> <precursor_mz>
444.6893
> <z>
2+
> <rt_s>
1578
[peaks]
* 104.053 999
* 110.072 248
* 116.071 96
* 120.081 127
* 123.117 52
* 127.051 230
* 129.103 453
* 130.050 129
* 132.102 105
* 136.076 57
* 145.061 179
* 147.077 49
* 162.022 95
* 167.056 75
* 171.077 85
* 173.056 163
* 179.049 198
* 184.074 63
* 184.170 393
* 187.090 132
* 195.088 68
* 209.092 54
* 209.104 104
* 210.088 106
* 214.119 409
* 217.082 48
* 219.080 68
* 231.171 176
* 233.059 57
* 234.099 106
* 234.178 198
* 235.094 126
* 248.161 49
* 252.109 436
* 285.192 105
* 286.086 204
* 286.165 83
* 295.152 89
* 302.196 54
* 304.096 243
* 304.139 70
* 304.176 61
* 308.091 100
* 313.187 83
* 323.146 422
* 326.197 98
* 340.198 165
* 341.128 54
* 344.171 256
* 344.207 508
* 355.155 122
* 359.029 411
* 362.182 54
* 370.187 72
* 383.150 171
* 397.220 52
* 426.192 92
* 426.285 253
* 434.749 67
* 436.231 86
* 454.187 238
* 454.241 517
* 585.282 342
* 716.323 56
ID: GDMMGGHAI
Estimated confidence: confident, 99%
Calculated monoisotopic mass: 887.3630 Da
Error: +1.2 ppm
Matched intensity: 39%
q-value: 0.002
Observed mass: 887.364 Da
Annotated peaks:
132.102	y1
340.198	y3
397.220	y4
454.241	y5
585.282	y6
716.323	y7
173.056	b2
304.096	b3
286.086	b3-18
145.061	a2
252.109	internal GGH
323.146	internal GGHA
383.150	internal MGGH
104.053	immonium M
110.072	immonium H

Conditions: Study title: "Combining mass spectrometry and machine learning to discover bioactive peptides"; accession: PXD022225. The sample was prepared from Mus musculus. Enzyme field: none; sample not digested. The method of fragmentation was HCD.